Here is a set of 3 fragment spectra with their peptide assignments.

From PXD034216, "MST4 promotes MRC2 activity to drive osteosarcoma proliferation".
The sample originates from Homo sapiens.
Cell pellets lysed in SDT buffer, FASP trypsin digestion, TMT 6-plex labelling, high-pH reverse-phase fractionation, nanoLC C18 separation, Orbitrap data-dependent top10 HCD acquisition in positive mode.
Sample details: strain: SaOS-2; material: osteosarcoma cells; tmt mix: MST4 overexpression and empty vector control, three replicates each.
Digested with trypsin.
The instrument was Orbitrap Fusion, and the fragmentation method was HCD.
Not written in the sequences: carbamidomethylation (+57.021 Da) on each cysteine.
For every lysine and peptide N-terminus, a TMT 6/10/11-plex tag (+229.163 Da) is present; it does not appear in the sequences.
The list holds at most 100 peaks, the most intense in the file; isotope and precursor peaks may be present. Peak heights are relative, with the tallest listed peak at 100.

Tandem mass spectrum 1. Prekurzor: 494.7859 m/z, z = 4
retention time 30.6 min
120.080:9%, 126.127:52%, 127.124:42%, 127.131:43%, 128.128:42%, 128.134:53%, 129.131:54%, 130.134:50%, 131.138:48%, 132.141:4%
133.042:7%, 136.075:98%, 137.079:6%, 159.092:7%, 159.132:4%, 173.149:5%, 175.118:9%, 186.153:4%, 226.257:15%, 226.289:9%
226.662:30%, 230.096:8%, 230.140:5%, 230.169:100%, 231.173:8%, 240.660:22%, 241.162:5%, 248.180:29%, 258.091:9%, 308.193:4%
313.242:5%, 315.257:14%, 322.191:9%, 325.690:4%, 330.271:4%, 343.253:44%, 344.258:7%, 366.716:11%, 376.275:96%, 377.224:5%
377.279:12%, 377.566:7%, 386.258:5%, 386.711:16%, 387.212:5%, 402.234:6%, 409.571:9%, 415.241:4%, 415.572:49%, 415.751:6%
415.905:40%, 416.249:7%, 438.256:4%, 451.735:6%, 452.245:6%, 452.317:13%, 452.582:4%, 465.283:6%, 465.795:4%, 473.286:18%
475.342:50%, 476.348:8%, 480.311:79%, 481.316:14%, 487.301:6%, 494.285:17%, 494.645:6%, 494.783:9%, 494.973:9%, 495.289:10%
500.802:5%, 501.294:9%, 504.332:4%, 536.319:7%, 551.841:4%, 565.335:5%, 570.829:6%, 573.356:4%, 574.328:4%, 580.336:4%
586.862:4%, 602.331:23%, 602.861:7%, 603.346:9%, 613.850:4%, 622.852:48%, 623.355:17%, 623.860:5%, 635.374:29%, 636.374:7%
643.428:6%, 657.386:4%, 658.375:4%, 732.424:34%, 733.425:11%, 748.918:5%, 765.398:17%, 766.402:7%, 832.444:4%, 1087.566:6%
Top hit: LHYEKDPCVK (0.99)
Assigned peaks: tag reporter (126.13), tag reporter (127.12), tag reporter (127.13), tag reporter (128.13), tag reporter (128.13), tag reporter (129.13), tag reporter (130.13), tag reporter (131.14), tag reporter isotope (132.14), Imm-C(cam) (133.04), Imm-Y (136.08), Imm-Y isotope (137.08), int. PC-CO (230.10), cleaved tag (230.17), cleaved tag isotope (231.17), b2^2+ (240.66), b2^2+ isotope (241.16), int. PC (258.09), a1 (315.26), b3^2+ (322.19), b1 (343.25), b1 isotope (344.26), y4^2+ (366.72), y1 (376.28), b5^3+ (377.22), y1 isotope (377.28), b4^2+ (386.71), b4^2+ isotope (387.21), b6^3+ (415.57), b6^3+ isotope (415.91), a2 (452.32), y2 (475.34), y2 isotope (476.35), b2 (480.31), b2 isotope (481.32), precursor^4+ (494.78), b5^2+ (565.34), int. EKD (602.33), y6^2+ (602.86), b6-H2O^2+ (613.85), b6^2+ (622.85), b6^2+ isotope (623.36), b6^2+ 2nd isotope (623.86), y3 (635.37), y3 isotope (636.37), y7-H2O^2+ (658.38), y4 (732.42), y4 isotope (733.43), y8^2+ (748.92), int. YEKD (765.40), int. YEKD isotope (766.40)

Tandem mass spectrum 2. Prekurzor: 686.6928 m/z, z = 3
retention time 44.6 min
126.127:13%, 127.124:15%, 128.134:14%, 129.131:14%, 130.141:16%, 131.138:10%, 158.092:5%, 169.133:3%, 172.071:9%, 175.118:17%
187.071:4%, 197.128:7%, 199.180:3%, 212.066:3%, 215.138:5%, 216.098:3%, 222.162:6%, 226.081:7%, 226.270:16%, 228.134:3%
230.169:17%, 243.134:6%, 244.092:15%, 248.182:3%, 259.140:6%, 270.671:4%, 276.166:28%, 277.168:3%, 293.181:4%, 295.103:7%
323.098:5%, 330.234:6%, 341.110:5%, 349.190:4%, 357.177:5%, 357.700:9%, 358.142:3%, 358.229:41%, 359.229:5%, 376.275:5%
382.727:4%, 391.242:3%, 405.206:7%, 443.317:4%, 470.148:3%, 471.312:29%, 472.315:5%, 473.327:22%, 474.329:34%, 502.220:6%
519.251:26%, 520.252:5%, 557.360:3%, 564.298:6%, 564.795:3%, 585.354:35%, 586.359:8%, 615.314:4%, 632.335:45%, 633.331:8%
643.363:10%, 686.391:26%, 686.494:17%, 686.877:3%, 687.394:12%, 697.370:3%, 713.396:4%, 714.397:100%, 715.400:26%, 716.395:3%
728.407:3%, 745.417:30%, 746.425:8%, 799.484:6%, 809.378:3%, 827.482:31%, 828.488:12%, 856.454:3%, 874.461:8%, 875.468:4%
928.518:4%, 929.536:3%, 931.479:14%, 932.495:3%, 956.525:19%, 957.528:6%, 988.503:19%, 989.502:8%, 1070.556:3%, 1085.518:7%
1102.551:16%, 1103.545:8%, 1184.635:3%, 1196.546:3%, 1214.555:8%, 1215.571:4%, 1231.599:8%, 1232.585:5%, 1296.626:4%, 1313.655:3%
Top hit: QINELENGGEILNETR (0.99)
Assigned peaks: tag reporter (126.13), tag reporter (127.12), tag reporter (128.13), tag reporter (129.13), tag reporter (130.14), tag reporter (131.14), y1-NH3 (158.09), int. NG (172.07), y1 (175.12), int. GE (187.07), int. EL-CO (215.14), int. NE-CO (216.10), int. NE-H2O (226.08), int. IN (228.13), cleaved tag (230.17), int. EL (243.13), int. NE (244.09), y2-NH3 (259.14), y2 (276.17), y2 isotope (277.17), a1 (330.23), int. INE (357.18), b1 (358.23), b1 isotope (359.23), y3 (405.21), a2 (443.32), b2 (471.31), b2 isotope (472.32), y4-NH3 (502.22), y4 (519.25), y4 isotope (520.25), a3 (557.36), b3 (585.35), b3 isotope (586.36), y5-NH3 (615.31), y5 (632.34), b4-NH3 (697.37), b4 (714.40), b4 isotope (715.40), y6 (745.42), y6 isotope (746.43), a5 (799.48), b5 (827.48), b5 isotope (828.49), y7-H2O (856.45), y7 (874.46), y7 isotope (875.47), y8 (931.48), b6 (956.53), b6 isotope (957.53), y9 (988.50), y9 isotope (989.50), b7 (1070.56), y10-NH3 (1085.52), y10 (1102.55), y10 isotope (1103.55), y11-NH3 (1214.56), y11 (1231.60), b10-NH3 (1296.63), b10 (1313.66)

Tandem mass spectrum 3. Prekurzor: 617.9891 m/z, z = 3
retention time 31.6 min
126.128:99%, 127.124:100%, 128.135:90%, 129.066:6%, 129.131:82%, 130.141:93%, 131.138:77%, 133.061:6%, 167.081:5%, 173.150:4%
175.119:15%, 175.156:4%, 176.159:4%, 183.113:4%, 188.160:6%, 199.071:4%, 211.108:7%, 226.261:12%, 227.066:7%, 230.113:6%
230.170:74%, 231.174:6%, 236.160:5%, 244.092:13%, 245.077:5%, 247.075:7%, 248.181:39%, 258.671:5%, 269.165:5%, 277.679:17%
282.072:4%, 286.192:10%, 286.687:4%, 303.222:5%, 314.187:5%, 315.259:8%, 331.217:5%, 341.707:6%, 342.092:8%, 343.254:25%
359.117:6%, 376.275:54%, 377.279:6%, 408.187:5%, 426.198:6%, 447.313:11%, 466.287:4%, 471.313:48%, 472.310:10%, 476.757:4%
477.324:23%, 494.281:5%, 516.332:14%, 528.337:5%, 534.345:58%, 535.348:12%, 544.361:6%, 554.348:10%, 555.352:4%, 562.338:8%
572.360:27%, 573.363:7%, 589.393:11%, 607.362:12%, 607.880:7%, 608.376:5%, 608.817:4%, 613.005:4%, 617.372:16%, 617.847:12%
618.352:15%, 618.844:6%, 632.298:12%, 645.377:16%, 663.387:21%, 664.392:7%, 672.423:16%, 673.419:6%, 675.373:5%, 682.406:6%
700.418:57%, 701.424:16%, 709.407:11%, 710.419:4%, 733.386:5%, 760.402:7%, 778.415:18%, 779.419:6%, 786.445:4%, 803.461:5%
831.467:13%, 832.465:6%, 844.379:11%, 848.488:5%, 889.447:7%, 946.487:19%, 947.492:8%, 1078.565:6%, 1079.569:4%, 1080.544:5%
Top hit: LQTQMDQDEGTK (0.99)
Assigned peaks: tag reporter (126.13), tag reporter (127.12), tag reporter (128.14), tag reporter (129.13), tag reporter (130.14), tag reporter (131.14), int. DE-H2O (227.07), int. QT (230.11), cleaved tag (230.17), cleaved tag isotope (231.17), int. DQ (244.09), int. DE (245.08), int. MD (247.08), y3-H2O^2+ (258.67), a1 (315.26), b1 (343.25), int. DQD (359.12), y1 (376.28), y1 isotope (377.28), b2 (471.31), y2 (477.32), y3-H2O (516.33), y3 (534.35), y3 isotope (535.35), a3 (544.36), b3-H2O (554.35), b3-H2O isotope (555.35), b3 (572.36), b3 isotope (573.36), y4-H2O (645.38), y4 (663.39), y4 isotope (664.39), a4 (672.42), b4-H2O (682.41), b4 (700.42), b4 isotope (701.42), y5-H2O (760.40), y5 (778.42), y5 isotope (779.42), a5 (803.46), b5 (831.47), b5 isotope (832.47), y6-NH3 (889.45), b6 (946.49), b6 isotope (947.49)